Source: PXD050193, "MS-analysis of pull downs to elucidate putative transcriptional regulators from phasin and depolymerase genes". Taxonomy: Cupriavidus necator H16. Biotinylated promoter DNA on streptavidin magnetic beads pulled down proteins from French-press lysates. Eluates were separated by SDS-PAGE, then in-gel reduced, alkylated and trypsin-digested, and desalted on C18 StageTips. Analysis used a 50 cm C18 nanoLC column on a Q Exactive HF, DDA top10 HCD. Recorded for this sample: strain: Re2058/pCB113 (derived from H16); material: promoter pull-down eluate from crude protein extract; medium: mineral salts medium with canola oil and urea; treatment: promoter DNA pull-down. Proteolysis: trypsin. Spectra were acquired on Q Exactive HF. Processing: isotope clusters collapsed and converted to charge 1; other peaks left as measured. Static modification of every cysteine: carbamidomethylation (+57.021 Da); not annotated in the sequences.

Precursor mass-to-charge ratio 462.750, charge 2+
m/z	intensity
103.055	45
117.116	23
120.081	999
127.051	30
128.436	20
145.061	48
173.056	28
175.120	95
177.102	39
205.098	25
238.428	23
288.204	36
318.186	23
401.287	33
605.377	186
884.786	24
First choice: DGFGFLIR
Confidence in the match: 0.99
Also possible: none
Modifications: none | Molecular formula: C44H65N11O11 | Monoisotopic mass: 923.4865 Da | Bond coverage: 5 of 7 | Measured neutral mass: 923.485 Da
Ion assignments:
103.055	45	?
117.116	23	?
120.081	999	imm F
127.051	30	?
128.436	20	?
145.061	48	a2
173.056	28	b2
175.120	95	y1
177.102	39	internal GF-CO
205.098	25	internal GF
238.428	23	?
288.204	36	y2
318.186	23	?
401.287	33	y3
605.377	186	y5
884.786	24	?